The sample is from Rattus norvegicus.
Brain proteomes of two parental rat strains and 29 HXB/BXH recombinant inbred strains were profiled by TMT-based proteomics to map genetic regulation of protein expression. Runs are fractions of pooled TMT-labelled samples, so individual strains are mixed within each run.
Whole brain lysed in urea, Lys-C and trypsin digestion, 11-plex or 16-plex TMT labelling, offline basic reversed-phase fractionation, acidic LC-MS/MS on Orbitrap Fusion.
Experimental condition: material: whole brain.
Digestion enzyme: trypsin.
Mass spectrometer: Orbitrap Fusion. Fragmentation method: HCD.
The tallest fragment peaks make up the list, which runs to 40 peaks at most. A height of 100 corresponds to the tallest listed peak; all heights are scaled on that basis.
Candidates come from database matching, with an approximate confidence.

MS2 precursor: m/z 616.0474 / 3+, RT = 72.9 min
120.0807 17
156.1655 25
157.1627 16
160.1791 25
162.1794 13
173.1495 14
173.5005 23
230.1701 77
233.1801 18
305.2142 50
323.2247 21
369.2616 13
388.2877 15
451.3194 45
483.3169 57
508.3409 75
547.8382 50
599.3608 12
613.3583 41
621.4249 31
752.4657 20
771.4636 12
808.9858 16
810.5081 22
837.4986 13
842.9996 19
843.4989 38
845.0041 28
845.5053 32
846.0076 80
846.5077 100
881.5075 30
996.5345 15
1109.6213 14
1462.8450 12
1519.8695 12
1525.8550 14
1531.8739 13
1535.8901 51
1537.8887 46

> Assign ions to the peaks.
ion	m/z
y1 +K[+304.2071]	451.3194
y2 +G	508.3409
y3 +L	621.4249
y4 +M	752.4657
y5 +E	881.5075
y6 +D	996.5345
y7 +L	1109.6213
b1^2+ +[+304.2071]-K[+304.2071]	369.2616
b3^2+ +LD	483.3169
b4^2+ +E	547.8382
b5^2+ +M	613.3583
tag ion	305.2142

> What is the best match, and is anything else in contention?
[+304.2071]-K[+304.2071]LDEMLGK[+304.2071] (0.99)

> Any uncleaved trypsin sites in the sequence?
Count: 1. Location: after K1.

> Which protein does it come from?
Small integral membrane protein 12 (Smim12, D4ACP2), residues 57 to 64.

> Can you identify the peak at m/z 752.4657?
The peak at m/z 752.4657 is assigned to y4, which represents the last 4 residues (MLGK), charge 1+.